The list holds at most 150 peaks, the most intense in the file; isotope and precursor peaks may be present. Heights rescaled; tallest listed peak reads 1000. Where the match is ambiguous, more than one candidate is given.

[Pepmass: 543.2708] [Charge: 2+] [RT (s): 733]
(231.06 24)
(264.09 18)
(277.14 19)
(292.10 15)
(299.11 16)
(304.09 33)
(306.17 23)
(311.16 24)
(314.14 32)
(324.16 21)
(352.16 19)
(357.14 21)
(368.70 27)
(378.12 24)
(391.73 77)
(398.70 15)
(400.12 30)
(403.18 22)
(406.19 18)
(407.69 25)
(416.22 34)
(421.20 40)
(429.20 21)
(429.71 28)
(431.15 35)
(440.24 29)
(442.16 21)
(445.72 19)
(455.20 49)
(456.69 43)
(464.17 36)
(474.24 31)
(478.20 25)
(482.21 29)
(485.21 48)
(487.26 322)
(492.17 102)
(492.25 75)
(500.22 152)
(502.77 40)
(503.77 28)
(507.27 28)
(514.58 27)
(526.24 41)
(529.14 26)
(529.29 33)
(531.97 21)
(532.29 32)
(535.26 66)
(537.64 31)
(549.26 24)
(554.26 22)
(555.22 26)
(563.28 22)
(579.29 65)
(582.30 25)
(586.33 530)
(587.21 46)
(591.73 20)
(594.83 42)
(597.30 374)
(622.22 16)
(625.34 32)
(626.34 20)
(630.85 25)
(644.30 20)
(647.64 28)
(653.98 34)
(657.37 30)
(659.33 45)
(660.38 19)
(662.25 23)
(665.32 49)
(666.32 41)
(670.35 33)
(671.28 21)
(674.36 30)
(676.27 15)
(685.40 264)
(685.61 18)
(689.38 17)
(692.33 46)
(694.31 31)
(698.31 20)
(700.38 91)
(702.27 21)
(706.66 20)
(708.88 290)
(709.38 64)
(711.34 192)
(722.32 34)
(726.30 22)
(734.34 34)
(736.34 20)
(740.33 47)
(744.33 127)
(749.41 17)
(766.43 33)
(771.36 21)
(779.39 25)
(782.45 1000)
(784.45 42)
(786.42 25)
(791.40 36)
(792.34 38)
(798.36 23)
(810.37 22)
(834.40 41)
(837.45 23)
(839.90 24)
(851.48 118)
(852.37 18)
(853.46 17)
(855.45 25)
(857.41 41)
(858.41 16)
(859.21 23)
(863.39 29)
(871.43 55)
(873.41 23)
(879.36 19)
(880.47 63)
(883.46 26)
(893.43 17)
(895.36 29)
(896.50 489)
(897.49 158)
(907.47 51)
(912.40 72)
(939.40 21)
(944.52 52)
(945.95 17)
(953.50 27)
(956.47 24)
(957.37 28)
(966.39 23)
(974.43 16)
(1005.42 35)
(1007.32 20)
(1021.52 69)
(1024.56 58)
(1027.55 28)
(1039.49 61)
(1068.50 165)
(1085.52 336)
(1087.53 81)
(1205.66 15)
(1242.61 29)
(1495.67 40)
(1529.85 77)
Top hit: [+42.0106]-M[+15.9949]NPVVSQPR
Confidence in the match: high, 95%
Mods: acetylation on the N-terminus and oxidation on M1
Chemical formula: C45H76N14O15S
Mass error: -6.0 ppm
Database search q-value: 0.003
Observed mass: 1084.527 Da
Stretches of unproven order: S6-R9
Peak identities:
- 487.26: y4
- 586.33: y5
- 685.40: y6
- 782.45: y7
- 391.73: y7(2+)
- 896.50: y8
- 500.22: b4
- 440.24: y8-NH3(2+)
- 482.21: b4-H2O
- 893.43: b8-H2O

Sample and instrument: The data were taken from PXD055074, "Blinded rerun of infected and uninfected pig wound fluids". Biological source: Sus scrofa domesticus. Sample conditions: material: wound fluid from dressing; time: 24 hours post infection (day 1); extract: endogenous peptides (30 kDa filtrate). The protease here was trypsin. Measured on timsTOF HT.